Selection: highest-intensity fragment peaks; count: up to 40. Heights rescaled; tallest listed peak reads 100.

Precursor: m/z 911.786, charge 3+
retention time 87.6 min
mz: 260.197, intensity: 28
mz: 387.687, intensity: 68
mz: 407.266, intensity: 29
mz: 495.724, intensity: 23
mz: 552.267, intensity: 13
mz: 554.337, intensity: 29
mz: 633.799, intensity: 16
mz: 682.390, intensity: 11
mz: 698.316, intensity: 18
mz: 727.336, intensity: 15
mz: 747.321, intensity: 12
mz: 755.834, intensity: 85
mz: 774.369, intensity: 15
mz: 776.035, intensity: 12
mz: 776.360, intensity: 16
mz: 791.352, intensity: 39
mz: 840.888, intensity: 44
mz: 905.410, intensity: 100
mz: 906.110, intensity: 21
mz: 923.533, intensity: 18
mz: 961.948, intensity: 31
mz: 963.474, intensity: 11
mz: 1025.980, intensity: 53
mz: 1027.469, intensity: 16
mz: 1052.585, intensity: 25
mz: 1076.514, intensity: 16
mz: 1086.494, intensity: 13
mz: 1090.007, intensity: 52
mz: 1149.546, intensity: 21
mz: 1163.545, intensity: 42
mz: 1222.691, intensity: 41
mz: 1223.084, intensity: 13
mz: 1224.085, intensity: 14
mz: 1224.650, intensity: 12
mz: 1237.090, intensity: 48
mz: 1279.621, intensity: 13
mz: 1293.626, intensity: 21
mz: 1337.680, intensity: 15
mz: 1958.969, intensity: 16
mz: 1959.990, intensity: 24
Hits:
#1 RMNRTDSEIYEDAVELQQFFIK via the M+1 peak [highly likely, 90%]
Mods: none | Molecular formula: C120H186N32O39S | Theoretical neutral mass: 2731.3276 Da | Bond coverage: 16 of 21 | Protein match: Protein polybromo-1 (PBRM1, Q86U86) | Position in protein: 853-874 | Organism: Homo sapiens | Neutral mass: 2732.336 Da (M+1 peak)
Annotated peaks:
260.197	y2
407.266	y3
554.337	y4
682.390	y5
923.533	y7
1052.585	y8
1222.691	y10
1958.969	y16
1223.084	y20^2+
774.369	b6
387.687	b6^2+
495.724	b8^2+
552.267	b9^2+
633.799	b10^2+
698.316	b11^2+
755.834	b12^2+
791.352	b13^2+
840.888	b14^2+
905.410	b15^2+
961.948	b16^2+
1025.980	b17^2+
1090.007	b18^2+
1163.545	b19^2+
1237.090	b20^2+
1293.626	b21^2+
1279.621	y21-H2O^2+
1086.494	b9-NH3
747.321	b12-NH3^2+

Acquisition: The sample was prepared from Homo sapiens. Recorded for this sample: strain: U2OS; treatment: hydroxyurea; time: 24 h; extract: His10-SUMO-2 conjugate purification (denaturing). Enzyme used for proteolysis: trypsin. MS/MS fragmentation: HCD.